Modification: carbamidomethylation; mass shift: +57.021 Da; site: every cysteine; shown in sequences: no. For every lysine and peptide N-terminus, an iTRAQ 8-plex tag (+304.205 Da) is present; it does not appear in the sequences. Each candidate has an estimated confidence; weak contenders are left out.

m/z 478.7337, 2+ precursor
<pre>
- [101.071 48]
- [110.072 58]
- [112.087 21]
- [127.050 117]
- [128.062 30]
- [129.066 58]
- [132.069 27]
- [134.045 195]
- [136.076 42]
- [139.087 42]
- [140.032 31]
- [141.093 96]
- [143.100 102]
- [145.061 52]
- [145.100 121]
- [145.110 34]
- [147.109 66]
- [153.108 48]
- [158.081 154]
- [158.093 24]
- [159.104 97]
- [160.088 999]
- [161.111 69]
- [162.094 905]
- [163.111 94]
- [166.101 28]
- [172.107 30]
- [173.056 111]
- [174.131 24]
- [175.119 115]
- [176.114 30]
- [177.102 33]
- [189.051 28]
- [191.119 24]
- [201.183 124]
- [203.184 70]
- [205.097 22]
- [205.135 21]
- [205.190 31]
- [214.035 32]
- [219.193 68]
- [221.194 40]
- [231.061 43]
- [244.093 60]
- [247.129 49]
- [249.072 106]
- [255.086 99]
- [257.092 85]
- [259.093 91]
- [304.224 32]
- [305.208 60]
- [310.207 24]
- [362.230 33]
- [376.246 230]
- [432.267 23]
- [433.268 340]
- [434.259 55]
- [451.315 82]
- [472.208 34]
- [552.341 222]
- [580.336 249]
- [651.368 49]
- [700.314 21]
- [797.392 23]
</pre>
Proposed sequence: AGFAGDD
ID confidence: 98%
Close rivals: n/a
Modified residues: only the fixed ones | Theoretical neutral mass: 955.4554 Da | Precursor error: -2.6 ppm | Share of listed intensity explained: 24% | Cleavages seen: 6 of 6
Annotated peaks: y1 (134.045); y2-H2O (231.061); internal-AGD (244.093); y2 (249.072); tag ion (305.208); b1 (376.246); b2 (433.268); a3 (552.341); b3 (580.336); b4 (651.368)

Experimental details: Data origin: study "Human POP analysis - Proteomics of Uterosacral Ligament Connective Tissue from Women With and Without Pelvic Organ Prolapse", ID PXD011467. The sample material stems from Homo sapiens. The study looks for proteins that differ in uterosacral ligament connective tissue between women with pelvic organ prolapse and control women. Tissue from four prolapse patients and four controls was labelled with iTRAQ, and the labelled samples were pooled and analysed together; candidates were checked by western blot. Recorded for this sample: material: uterosacral ligament connective tissue. Enzymatic digestion was performed using trypsin. Instrument: Q Exactive.